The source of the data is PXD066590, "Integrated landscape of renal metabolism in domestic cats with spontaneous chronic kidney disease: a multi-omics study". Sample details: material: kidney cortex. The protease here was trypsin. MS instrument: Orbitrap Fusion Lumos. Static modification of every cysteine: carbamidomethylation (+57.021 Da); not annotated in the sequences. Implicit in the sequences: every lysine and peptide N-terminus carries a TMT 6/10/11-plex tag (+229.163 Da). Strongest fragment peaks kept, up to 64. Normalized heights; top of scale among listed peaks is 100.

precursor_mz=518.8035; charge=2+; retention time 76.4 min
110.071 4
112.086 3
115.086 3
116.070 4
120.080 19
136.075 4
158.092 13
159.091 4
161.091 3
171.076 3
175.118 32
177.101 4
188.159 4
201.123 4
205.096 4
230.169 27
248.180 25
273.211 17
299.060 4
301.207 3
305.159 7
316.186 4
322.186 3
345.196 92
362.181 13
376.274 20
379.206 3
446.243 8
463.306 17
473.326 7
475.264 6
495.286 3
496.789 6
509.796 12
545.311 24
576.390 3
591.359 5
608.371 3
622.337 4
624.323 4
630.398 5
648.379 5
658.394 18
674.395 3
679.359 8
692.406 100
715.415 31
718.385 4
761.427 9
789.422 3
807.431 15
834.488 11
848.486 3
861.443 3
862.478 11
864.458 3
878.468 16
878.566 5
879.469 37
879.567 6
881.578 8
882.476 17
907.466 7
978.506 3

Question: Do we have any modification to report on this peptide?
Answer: Yes. To report: deamidation on N1.

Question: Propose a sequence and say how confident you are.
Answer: N(deam)TVLGFR (prob. 99%)

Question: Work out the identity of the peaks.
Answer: 175.118 -> y1 | 322.186 -> y2 | 379.206 -> y3 | 591.359 -> y5 | 692.406 -> y6 | 345.196 -> b1 | 446.243 -> b2 | 545.311 -> b3 | 658.394 -> b4 | 715.415 -> b5 | 862.478 -> b6 | 158.092 -> y1-NH3 | 305.159 -> y2-NH3 | 362.181 -> y3-NH3 | 475.264 -> y4-NH3 | 674.395 -> y6-H2O | 630.398 -> a4 | 834.488 -> a6 | 509.796 -> parent-H2O^2 | 177.101 -> int(GF-CO) | 201.123 -> int(TV) | 205.096 -> int(GF) | 112.086 -> immonium R-NH3 | 120.080 -> immonium F | 230.169 -> cleaved tag

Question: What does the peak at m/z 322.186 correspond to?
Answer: At m/z 322.186: y2, corresponding to the last 2 residues (FR), charge 1+.